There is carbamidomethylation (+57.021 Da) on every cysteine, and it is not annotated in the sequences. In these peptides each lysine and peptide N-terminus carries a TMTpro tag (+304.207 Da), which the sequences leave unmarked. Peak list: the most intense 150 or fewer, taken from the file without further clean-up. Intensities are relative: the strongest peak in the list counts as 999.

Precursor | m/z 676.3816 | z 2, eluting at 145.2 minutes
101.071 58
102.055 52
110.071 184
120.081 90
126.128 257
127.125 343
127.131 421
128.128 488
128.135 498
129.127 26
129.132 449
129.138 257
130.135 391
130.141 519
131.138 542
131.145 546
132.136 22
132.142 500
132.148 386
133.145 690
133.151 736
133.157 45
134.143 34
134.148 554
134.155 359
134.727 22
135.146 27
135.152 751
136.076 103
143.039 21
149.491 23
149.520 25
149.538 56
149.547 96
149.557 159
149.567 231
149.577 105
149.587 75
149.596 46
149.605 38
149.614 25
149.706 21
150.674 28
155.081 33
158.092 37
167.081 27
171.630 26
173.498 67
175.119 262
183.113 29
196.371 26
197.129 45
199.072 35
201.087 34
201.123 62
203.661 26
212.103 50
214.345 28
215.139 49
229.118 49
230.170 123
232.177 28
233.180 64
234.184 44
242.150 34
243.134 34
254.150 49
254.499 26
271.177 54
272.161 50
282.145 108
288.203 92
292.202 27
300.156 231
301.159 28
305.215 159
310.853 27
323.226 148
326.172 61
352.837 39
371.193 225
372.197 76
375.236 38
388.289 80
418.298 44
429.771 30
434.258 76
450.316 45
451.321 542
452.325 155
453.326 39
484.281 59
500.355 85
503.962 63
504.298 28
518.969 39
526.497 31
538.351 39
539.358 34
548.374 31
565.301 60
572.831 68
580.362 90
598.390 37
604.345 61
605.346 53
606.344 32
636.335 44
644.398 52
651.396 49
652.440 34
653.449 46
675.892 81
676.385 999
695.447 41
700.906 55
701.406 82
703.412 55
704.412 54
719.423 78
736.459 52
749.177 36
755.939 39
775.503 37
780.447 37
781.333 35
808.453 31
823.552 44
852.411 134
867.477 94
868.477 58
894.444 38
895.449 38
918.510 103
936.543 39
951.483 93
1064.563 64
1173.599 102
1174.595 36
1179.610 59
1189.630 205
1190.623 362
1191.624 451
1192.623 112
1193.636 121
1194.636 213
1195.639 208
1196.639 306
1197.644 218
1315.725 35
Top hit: EMASEVLLR 0.90
Share of listed intensity explained: 56% | Bonds covered: 7 of 8 | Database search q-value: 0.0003 | Protein match: DNA fragmentation factor subunit alpha (Dffa, O54786) | Location: 230-238 | Observed mass: 1350.749 Da | Residues whose order the peaks leave open: S4-E5
Ion assignments: 175.119: y1 | 288.203: y2 | 500.355: y4 | 918.510: y8 | 434.258: b1 | 565.301: b2 | 636.335: b3 | 852.411: b5 | 951.483: b6 | 1064.563: b7 | 158.092: y1-NH3 | 271.177: y2-NH3 | 676.385: parent 2+ | 102.055: Imm-E | 305.215: cleaved tag | 126.128: tag reporter | 127.125: tag reporter | 127.131: tag reporter | 128.128: tag reporter | 128.135: tag reporter | 129.127: tag reporter | 129.132: tag reporter | 129.138: tag reporter | 130.135: tag reporter | 130.141: tag reporter | 131.138: tag reporter | 131.145: tag reporter | 132.136: tag reporter | 132.142: tag reporter | 132.148: tag reporter | 133.145: tag reporter | 133.151: tag reporter | 133.157: tag reporter | 134.143: tag reporter | 134.148: tag reporter | 134.155: tag reporter | 135.146: tag reporter | 135.152: tag reporter

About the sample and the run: The sample was prepared from Mus musculus. Digested with trypsin. Instrument = Orbitrap Fusion; fragmentation = HCD.